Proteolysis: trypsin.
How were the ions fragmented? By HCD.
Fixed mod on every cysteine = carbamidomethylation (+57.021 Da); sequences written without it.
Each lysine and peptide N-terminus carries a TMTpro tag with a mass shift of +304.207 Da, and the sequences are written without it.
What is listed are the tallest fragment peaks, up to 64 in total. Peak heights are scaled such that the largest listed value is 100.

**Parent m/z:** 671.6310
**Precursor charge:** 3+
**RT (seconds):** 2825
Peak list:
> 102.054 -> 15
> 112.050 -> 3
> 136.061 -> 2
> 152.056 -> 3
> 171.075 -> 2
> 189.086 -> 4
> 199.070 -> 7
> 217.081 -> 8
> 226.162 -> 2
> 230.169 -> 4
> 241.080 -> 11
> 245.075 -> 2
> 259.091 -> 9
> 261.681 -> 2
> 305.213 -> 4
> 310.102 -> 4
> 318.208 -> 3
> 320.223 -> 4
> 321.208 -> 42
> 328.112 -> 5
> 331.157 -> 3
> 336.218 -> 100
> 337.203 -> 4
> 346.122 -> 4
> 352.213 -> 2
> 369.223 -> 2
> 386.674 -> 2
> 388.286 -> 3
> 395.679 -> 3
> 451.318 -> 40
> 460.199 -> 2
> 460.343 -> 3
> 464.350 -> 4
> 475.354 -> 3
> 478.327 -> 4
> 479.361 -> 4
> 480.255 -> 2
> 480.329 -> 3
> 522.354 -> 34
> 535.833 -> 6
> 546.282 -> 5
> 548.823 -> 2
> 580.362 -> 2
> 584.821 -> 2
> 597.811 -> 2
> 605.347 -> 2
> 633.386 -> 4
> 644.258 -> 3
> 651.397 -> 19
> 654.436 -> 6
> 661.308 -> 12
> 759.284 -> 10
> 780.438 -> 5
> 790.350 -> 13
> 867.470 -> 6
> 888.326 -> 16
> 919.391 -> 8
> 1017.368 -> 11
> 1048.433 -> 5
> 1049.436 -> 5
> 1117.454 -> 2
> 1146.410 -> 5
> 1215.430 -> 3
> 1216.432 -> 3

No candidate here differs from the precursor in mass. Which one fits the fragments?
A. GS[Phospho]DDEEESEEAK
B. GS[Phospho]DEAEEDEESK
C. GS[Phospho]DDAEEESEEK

A, peptide GS[Phospho]DDEEESEEAK. Matched b and y ions by option: 12 for A, 3 for B and 5 for C.

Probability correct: 0.99
Peak labels: {"102.054": "E immonium", "226.162": "y1^2", "261.681": "y2^2", "305.213": "whole tag", "328.112": "int EES-H2O", "346.122": "int EES", "451.318": "y1", "522.354": "y2", "546.282": "b3-H3PO4", "633.386": "y3-H2O", "644.258": "b3", "651.397": "y3", "661.308": "b4-H3PO4", "759.284": "b4", "780.438": "y4", "790.350": "b5-H3PO4", "867.470": "y5", "888.326": "b5", "919.391": "b6-H3PO4", "1017.368": "b6", "1048.433": "b7-H3PO4", "1049.436": "b7-H3PO4+i", "1146.410": "b7", "1215.430": "b8-H2O", "1216.432": "b8-H2O+i"}